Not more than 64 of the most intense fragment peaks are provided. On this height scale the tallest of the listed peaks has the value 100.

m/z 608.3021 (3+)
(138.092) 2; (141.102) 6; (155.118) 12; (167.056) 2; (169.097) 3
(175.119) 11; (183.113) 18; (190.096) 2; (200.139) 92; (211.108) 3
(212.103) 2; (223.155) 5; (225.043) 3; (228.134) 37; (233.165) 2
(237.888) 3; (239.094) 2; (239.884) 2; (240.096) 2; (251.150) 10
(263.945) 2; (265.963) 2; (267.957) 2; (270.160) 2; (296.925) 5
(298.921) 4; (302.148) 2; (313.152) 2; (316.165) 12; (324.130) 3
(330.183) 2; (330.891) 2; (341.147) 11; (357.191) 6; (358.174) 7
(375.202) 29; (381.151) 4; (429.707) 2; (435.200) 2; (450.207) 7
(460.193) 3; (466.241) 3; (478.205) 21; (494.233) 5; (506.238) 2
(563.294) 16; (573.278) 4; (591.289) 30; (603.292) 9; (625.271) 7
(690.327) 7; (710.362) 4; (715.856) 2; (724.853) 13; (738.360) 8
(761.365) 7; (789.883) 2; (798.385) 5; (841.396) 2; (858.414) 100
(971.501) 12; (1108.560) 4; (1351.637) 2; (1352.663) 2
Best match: NLFPGGEHLPASPAMER
Probability correct: 99%
Elemental formula: C80H123N23O24S
Theoretical neutral mass: 1821.8832 Da
Explained intensity: 76%
Bonds covered: 12 of 16
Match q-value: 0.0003
Observed mass: 1821.884 Da
Peak assignments:
141.102	int(PA-CO)
169.097	int(PA)
175.119	y1
200.139	a2
211.108	b2-NH3
212.103	int(PGG)
223.155	int(HL-CO)
228.134	b2
251.150	int(HL)
302.148	y5++
324.130	int(GEH)
341.147	int(PGGE)
357.191	b3-H2O
358.174	b3-NH3
375.202	b3
381.151	int(GGEH)
429.707	y8++
435.200	y3
478.205	int(PGGEH)
506.238	y4
591.289	int(PGGEHL)
603.292	y5
690.327	y6
715.856	y14-H2O++
724.853	y14++
761.365	y7
789.883	y15-NH3++
798.385	y15++
841.396	y8-NH3
858.414	y8
971.501	y9
1108.560	y10
1351.637	y13

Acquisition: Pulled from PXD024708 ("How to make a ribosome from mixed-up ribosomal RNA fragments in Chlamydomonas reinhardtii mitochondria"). The sample was obtained from Chlamydomonas reinhardtii. The digest was prepared with trypsin. Note that the instrument was Q Exactive.